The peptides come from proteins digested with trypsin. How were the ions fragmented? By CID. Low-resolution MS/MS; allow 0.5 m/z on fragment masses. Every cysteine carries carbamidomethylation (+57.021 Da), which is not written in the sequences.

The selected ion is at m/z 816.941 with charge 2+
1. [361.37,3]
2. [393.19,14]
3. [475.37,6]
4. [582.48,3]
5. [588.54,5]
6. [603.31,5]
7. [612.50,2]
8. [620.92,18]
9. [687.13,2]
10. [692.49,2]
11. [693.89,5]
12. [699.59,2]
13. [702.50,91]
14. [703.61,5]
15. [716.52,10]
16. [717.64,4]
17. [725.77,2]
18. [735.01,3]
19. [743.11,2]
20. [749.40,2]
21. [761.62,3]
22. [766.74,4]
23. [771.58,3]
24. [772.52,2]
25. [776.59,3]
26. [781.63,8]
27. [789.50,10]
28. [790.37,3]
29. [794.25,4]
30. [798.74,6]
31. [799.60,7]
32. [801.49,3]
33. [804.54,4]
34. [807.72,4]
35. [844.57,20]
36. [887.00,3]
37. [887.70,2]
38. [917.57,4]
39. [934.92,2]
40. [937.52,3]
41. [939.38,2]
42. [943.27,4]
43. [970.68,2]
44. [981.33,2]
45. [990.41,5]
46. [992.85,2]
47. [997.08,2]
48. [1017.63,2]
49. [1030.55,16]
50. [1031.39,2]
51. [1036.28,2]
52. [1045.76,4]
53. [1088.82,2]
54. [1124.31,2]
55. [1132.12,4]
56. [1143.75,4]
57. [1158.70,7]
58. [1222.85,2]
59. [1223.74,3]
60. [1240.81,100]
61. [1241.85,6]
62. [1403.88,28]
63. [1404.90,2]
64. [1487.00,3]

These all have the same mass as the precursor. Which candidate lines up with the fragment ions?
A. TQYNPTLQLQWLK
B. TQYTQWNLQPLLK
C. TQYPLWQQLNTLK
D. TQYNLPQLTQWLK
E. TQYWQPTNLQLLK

The answer is C. Number of matched b and y ions: 8 for A, 7 for B, 19 for C, 8 for D and 9 for E.

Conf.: 0.99
Annotation:
361.37 y3
393.19 b3
475.37 y4
588.54 y5
603.31 b5
620.92 y10²⁺
702.50 y11²⁺
716.52 y6
717.64 y6 isotope
771.58 b6-H2O
789.50 b6
790.37 b6 isotope
844.57 y7
917.57 b7
1017.63 a8
1030.55 y8
1031.39 y8 isotope
1143.75 y9
1158.70 b9
1223.74 y10-NH3
1240.81 y10
1241.85 y10 isotope
1403.88 y11
1404.90 y11 isotope
1487.00 b12